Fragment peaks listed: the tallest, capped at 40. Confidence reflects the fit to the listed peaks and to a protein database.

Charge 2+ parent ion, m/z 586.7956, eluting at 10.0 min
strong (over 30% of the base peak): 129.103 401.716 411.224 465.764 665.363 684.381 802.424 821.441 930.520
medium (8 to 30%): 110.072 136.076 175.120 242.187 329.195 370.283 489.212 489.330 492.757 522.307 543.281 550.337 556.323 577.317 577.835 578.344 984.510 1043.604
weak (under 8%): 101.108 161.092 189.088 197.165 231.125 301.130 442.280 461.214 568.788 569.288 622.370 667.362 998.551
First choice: STYHQNLGPR
Estimated probability: 0.99
Other candidates: n/a
Molecular formula: C50H77N17O16 | Mass error: +2.8 ppm | Matched intensity: 35% | Backbone bonds with an ion: 8 of 9 | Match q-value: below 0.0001 | Measured neutral mass: 1171.577 Da
Ions assigned:
Imm-H: 110.07
Imm-Y: 136.08
a(2): 161.09
y(1): 175.12
b(2): 189.09
y(3): 329.20
y(7)²⁺: 411.22
y(4): 442.28
a(4): 461.21
b(4): 489.21
y(8)²⁺: 492.76
y(9)²⁺: 543.28
y(5): 556.32
y(6)-NH3: 667.36
y(6): 684.38
y(7): 821.44
y(8): 984.51
Looks chimeric with: KLKHDVLYR (2+), giving b(2) 242.19, b(3) 370.28, y(4) 550.34, b(5) 622.37, y(5) 665.36, y(6) 802.42, y(7) 930.52, y(8) 1043.60

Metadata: The analysed material came from Desulfofundulus sp. TPOSR. Recorded for this sample: strain: TPOSR (DSM 110707); genome: GCF_011393055.1; material: cells; treatment: lactate (20 mM) as electron donor; time: mid-exponential phase. Digest: trypsin. The fragmentation method was HCD, and the measurements were made on Orbitrap Exploris 480.